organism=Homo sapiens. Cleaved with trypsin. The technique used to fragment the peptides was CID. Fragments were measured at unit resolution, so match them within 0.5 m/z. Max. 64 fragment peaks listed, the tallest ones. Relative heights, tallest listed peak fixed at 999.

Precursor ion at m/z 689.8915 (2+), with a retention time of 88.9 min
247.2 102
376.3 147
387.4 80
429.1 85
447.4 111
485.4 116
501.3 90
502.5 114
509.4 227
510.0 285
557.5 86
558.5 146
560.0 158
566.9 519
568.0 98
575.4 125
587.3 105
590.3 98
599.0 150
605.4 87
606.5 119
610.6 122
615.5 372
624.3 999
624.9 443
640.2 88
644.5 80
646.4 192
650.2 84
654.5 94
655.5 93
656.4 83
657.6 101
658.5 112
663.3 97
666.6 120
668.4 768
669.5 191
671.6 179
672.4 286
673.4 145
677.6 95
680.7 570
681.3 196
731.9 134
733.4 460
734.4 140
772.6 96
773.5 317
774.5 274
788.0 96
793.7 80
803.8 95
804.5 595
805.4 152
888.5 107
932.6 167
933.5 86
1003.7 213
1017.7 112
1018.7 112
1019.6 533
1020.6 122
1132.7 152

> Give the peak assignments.
376.3 (y3 +DEL) | 733.4 (y4 +K(+229.16)) | 804.5 (y5 +A) | 932.6 (y6 +Q) | 1019.6 (y7 +S) | 1132.7 (y8 +L) | 566.9 (y8²⁺) | 247.2 (b2 +FV) | 447.4 (b4 +LS) | 575.4 (b5 +Q) | 646.4 (b6 +A) | 1003.7 (b7 +K(+229.16)) | 624.3 (b9²⁺ +DE) | 680.7 (p-H2O²⁺) | 734.4 (y4+i) | 805.4 (y5+i) | 933.5 (y6+i) | 1020.6 (y7+i)

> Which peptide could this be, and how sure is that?
FVLSQAK(+229.16)DEL
Chance of being right: 99%

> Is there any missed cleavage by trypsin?
Missed sites: 1, after K7.

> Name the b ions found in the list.
b2, b4, b5, b6, b7 and b9.

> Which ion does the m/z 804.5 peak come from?
The ion y5 accounts for m/z 804.5: the last 5 residues (AKDEL), charge 1+.

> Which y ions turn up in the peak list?
y3, y4, y5, y6, y7 and y8.